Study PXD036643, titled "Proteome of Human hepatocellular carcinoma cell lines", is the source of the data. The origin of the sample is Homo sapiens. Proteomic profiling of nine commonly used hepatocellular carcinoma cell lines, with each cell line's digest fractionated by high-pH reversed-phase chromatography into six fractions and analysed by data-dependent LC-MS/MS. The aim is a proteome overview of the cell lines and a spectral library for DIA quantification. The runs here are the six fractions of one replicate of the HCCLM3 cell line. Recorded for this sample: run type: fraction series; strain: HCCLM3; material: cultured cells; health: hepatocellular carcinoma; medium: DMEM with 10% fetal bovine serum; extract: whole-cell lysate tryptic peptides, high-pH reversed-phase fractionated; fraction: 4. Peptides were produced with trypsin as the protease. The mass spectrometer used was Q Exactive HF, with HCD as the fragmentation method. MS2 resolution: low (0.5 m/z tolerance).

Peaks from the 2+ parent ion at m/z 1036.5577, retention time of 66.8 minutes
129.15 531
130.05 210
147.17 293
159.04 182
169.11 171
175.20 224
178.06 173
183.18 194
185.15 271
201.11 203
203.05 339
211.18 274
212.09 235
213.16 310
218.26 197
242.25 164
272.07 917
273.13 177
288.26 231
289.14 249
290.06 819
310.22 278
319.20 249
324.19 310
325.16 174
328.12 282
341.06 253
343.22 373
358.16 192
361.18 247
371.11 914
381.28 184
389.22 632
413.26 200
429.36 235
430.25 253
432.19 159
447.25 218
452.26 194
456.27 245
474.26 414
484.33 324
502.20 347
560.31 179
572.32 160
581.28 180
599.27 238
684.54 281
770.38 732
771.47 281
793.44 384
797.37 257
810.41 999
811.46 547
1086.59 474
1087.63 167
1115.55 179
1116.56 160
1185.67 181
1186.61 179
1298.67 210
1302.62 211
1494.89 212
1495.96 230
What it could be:
1. SDSVLVDIKDTEPLIQTAK [confident]
Modified residues: none | Theoretical neutral mass: 2071.1049 Da | Mass error: -1.9 ppm | Explained intensity: 48% | Source protein: T-complex protein 1 subunit epsilon (CCT5, P48643) | Order taken from the database: S1-D2, V6-K9, D10-E12, P13-L14
Ions assigned: 129.15 y1-H2O | 147.17 y1 | 175.20 a2 | 185.15 b2-H2O | 201.11 y2-NH3 | 203.05 b2 | 218.26 y2 | 272.07 b3-H2O | 290.06 b3 | 319.20 y3 | 361.18 a4 | 371.11 b4-H2O | 389.22 b4 | 430.25 y4-NH3 | 447.25 y4 | 474.26 a5 | 484.33 b5-H2O | 502.20 b5 | 560.31 y5 | 770.38 y7 | 771.47 y7 iso1 | 1115.55 y10 | 1116.56 y10 iso1 | 1302.62 b12 | 1494.89 b14-H2O